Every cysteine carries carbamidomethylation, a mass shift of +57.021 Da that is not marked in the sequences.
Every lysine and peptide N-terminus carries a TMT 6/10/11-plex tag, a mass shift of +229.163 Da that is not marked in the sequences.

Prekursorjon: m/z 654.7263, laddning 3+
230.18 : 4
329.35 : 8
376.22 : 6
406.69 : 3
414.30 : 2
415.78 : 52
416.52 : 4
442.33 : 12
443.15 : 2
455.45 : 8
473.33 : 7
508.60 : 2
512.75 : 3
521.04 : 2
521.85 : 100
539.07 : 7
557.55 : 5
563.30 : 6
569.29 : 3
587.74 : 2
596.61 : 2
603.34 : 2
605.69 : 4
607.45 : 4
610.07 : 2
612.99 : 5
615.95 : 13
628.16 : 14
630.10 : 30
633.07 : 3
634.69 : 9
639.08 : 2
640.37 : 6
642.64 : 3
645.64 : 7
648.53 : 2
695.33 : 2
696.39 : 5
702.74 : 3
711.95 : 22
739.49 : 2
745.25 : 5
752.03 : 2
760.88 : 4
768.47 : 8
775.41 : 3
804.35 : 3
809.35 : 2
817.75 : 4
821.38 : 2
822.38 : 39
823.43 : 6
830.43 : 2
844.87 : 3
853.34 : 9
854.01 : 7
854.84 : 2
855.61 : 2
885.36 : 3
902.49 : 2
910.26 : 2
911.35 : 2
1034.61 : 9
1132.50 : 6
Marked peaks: 376.22 y1+ | 473.33 y2+ | 415.78 y3++ | 521.85 y5++ | 760.88 y9++ | 329.35 b1+ | 442.33 b2+ | 640.37 b4+ | 739.49 b5+ | 1132.50 b8+ | 563.30 y6-H3PO4++ | 711.95 y9-H3PO4++ | 768.47 y10-H3PO4++ | 822.38 b6-H3PO4+ | 902.49 b6-H2O+ | 1034.61 b8-H3PO4+ | 696.39 b9-H3PO4++ | 414.30 a2+ | 443.15 b2+ isotope | 823.43 b6-H3PO4+ isotope
Likeliest peptide: VIPTVT(ph)PDKPK - 99%
PTMs: phosphorylation on T6; Formula: C79[13C]12H156N16[15N]3O25P; Theoretical neutral mass: 1961.1571 Da; Error: -0.0 ppm; Matched intensity: 60%; Backbone bonds with an ion: 8 of 10; Protein: Zinc finger protein 318 (ZNF318, Q5VUA4); Location: 837-847; Protein's organism: Homo sapiens; Precursor neutral mass: 1961.157 Da; Stretches of unproven order: P3-T4, P7-D8

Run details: Species sampled: Homo sapiens. The study examines how short (3 h) amino acid withdrawal remodels the phosphoproteome of cytosolic and nuclear fractions of HEK293T cells. Fractionated samples from fed and starved cells were combined by TMT labelling, enriched for phosphopeptides and split into high-pH fractions. Conditions of this sample: strain: HEK293T; material: cells; extract: phosphopeptide enrichment (Fe-NTA); fraction: 1. For digestion, trypsin was used. Recorded with CID fragmentation (instrument: Orbitrap Fusion Lumos). The fragment scans are low resolution (about ±0.5 m/z).